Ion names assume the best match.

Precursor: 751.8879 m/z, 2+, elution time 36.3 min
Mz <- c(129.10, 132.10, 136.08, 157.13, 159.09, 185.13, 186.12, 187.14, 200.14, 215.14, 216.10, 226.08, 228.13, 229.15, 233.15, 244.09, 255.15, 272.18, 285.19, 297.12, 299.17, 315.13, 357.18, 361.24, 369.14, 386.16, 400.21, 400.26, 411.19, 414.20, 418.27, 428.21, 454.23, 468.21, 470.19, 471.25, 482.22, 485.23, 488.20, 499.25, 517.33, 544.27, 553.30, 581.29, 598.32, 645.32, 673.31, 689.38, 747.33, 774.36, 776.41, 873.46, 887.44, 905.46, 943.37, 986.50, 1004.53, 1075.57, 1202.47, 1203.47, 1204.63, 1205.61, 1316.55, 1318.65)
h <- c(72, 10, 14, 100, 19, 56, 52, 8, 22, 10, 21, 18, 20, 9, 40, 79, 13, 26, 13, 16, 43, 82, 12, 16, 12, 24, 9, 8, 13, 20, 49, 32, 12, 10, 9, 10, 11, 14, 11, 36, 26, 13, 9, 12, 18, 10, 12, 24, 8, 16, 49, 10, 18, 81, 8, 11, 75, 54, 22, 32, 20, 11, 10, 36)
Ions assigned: {"y1 +L": 132.10, "y2 +T": 233.15, "y3 +K": 361.24, "y4 +G": 418.27, "y5 +V": 517.33, "y7 +GD": 689.38, "y8 +S": 776.41, "y9 +E": 905.46, "y10 +V": 1004.53, "y11 +A": 1075.57, "y13 +NE": 1318.65, "b2 +AI": 185.13, "b3 +N": 299.17, "b4 +E": 428.21, "b5 +A": 499.25, "b6 +V": 598.32, "y2-H2O": 215.14, "y4-H2O": 400.26, "y9-H2O": 887.44, "b4-NH3": 411.19, "b6-NH3": 581.29, "a2": 157.13, "a5": 471.25, "int GK": 186.12, "int IN-CO": 200.14, "int NE-CO": 216.10, "int NE-H2O": 226.08, "int IN": 228.13, "int NE": 244.09, "int VGK": 285.19, "int NEA-H2O": 297.12, "int NEA": 315.13, "int INE": 357.18, "int NEAV": 414.20}
Rank 1: AINEAVESGDVGKTL
Probability correct: 99%
Runners-up: none
Elemental formula: C63H107N17O25; Matched intensity: 72%; Bonds covered: 12 of 14; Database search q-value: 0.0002; Species: Homo sapiens; Measured neutral mass: 1501.761 Da; Order not shown by the fragments: A1-I2, G9-D10

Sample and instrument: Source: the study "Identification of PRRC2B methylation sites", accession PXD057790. The sample was taken from Homo sapiens. Recorded for this sample: strain: HEK 293T; extract: chymotrypsin digest. Protease for the digest: chymotrypsin. Recorded with HCD fragmentation (instrument: Q Exactive).